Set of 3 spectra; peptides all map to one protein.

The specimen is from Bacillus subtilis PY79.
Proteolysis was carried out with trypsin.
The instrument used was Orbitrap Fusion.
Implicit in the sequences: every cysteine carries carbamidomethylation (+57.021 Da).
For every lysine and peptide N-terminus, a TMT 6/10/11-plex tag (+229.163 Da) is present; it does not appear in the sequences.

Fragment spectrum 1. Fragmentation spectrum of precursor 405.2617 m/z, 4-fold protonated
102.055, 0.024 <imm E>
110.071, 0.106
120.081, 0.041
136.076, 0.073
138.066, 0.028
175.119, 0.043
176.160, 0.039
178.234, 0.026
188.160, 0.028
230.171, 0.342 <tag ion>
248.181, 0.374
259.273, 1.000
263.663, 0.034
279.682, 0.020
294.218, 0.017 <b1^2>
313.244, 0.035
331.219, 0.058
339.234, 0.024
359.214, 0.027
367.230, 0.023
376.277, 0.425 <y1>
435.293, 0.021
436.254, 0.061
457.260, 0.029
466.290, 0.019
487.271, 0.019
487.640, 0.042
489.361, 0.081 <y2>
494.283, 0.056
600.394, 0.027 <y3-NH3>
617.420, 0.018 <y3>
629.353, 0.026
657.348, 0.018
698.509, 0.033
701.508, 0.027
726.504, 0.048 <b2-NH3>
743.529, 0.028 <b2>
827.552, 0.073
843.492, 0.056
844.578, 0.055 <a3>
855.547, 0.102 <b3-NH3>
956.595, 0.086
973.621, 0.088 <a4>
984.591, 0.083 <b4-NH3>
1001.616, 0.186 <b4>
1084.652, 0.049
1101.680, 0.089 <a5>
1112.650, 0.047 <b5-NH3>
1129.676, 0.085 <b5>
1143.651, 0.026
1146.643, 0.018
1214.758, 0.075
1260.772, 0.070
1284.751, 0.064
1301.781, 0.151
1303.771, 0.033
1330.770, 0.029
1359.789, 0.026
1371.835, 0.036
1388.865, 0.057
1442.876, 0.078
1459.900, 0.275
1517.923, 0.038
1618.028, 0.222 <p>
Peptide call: KREEQLK 99%

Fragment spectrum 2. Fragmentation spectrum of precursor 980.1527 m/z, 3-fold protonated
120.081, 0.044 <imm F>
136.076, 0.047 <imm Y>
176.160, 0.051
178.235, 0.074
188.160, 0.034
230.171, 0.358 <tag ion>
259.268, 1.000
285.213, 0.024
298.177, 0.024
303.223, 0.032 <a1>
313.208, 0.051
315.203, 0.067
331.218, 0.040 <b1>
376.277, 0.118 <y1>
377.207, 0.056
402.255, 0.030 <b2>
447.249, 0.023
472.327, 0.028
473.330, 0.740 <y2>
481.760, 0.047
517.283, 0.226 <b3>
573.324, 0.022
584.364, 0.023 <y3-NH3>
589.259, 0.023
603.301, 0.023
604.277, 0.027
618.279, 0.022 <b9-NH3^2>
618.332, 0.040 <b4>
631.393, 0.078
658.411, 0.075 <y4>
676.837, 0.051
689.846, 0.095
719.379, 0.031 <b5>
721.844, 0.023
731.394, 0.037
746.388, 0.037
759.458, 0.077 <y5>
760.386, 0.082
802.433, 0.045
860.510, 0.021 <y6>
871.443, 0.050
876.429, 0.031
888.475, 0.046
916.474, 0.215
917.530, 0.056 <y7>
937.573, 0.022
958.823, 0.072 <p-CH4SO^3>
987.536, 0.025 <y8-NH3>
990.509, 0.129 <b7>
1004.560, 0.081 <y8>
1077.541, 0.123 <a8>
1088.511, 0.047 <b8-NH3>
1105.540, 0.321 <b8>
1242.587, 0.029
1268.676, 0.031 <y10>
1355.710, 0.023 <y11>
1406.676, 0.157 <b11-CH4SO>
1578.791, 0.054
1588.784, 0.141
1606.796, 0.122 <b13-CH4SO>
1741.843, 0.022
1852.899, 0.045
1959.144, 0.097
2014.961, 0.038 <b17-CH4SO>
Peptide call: TADTTRDDM(+15.99)AFLSYTSGTTGQPK 99%

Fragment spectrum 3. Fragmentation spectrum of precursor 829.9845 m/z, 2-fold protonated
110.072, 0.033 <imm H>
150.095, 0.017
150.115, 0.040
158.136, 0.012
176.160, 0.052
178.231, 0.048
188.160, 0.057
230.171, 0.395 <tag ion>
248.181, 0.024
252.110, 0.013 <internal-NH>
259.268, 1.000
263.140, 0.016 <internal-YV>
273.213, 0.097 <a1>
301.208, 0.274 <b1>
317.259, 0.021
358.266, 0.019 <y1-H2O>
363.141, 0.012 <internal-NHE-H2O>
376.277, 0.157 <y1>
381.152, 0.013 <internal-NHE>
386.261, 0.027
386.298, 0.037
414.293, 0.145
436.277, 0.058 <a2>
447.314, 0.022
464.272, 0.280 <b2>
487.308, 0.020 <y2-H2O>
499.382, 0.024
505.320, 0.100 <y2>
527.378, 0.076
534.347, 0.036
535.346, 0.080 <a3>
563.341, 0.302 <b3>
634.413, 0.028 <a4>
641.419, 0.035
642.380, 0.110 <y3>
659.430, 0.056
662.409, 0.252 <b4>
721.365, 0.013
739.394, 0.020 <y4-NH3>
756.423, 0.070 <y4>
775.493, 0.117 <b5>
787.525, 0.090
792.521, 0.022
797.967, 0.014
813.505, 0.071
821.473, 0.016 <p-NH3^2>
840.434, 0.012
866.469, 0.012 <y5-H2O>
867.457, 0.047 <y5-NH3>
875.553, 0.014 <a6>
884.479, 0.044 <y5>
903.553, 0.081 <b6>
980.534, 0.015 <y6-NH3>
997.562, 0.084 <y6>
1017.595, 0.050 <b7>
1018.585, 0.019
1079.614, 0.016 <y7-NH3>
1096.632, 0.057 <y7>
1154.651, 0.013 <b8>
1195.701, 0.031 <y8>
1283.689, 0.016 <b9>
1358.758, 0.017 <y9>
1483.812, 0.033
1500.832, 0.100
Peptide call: AYVVLQNHEK 99%

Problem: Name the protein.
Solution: Uncharacterized acyl--CoA ligase YtcI (ytcI, C0SPB0).

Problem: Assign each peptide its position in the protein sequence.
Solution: TADTTRDDMAFLSYTSGTTGQPK (164-186), AYVVLQNHEK (462-471), KREEQLK (518-524).

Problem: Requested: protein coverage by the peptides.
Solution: The sequence coverage is 40 of 529 residues, equal to 8%.